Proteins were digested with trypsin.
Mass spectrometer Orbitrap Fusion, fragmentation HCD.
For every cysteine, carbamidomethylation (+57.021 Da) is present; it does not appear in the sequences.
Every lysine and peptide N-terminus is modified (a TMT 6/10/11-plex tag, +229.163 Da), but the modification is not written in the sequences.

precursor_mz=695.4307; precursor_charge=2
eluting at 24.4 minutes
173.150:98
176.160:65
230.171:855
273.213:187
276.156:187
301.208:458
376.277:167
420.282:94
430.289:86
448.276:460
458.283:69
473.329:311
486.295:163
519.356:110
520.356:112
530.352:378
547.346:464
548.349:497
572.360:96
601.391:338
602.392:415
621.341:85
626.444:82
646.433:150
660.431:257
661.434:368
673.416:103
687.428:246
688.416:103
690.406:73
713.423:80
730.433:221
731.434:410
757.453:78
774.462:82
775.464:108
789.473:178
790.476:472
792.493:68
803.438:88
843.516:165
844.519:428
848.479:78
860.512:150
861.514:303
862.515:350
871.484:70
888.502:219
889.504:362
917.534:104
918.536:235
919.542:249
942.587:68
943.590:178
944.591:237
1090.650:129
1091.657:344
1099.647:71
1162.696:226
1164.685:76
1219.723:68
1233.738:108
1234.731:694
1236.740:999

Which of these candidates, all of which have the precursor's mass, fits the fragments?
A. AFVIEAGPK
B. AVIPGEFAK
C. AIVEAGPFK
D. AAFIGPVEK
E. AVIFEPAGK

A fits best.

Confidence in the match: confident, 99%
Fragment ions: 376.277 = y1 | 473.329 = y2 | 530.352 = y3 | 601.391 = y4 | 730.433 = y5 | 843.516 = y6 | 942.587 = y7 | 301.208 = b1 | 448.276 = b2 | 547.346 = b3 | 660.431 = b4 | 789.473 = b5 | 860.512 = b6 | 917.534 = b7 | 273.213 = a1 | 420.282 = a2 | 519.356 = a3 | 230.171 = intact tag